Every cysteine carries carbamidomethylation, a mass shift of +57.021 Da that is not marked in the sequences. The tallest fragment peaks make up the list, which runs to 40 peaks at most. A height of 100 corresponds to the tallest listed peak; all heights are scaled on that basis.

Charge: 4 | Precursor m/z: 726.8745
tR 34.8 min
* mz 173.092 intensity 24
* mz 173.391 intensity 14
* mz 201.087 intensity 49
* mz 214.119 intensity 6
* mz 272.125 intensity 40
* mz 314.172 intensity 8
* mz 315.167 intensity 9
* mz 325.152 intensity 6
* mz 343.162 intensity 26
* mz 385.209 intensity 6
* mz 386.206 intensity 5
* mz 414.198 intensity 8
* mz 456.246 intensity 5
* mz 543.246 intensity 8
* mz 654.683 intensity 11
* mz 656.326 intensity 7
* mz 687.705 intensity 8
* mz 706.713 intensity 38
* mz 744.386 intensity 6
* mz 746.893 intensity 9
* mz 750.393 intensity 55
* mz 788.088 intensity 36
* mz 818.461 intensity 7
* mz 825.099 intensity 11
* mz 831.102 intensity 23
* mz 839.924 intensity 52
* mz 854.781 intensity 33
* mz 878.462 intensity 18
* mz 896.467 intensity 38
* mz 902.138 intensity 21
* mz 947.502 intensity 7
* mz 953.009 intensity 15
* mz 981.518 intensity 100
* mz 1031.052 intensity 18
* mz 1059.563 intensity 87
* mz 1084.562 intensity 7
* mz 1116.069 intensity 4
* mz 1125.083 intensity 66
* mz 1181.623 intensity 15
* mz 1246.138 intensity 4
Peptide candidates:
* AEAAAEIMGVGLLGQ(deam)HGTIHETEIASVAK 95%
Mass error: -0.3 ppm
Explained intensity: 96%
Cleavages seen: 16 of 28
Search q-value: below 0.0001
Organism: Ferrimicrobium acidiphilum
Residues whose order the peaks leave open: A1-E2, G14-Q15, H16-I19, T22-K29
Ions assigned: y(19)²⁺ at 981.518; y(21)²⁺ at 1059.563; y(22)²⁺ at 1125.083; y(22)³⁺ at 750.393; y(16)²⁺ at 839.924; b(2) at 201.087; b(3) at 272.125; y(17)²⁺ at 896.467; y(21)³⁺ at 706.713; y(23)³⁺ at 788.088; y(25)³⁺ at 854.781; b(4) at 343.162; a(2) at 173.092; y(24)³⁺ at 831.102; y(27)³⁺ at 902.138; y(20)²⁺ at 1031.052; y(26)³⁺ at 878.462; y(23)²⁺ at 1181.623; y(18)²⁺ at 953.009; y(19)³⁺ at 654.683; y(14)²⁺ at 746.893; a(4) at 315.167; internal-AEI at 314.172; y(20)³⁺ at 687.705; b(6) at 543.246; b(5) at 414.198; b(7) at 656.326; y(9) at 947.502; y(10) at 1084.562; y(8) at 818.461; internal-AAA at 214.119; b(4)-H2O at 325.152; internal-AAEI at 385.209; a(5) at 386.206; y(24)²⁺ at 1246.138; y(22)-H2O²⁺ at 1116.069

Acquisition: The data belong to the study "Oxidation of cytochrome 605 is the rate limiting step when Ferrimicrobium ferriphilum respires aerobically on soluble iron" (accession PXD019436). Source species: Ferrimicrobium acidiphilum DSM 19497. Proteins were cut into peptides with trypsin. Fragmentation was carried out by HCD, with Orbitrap Fusion as the instrument.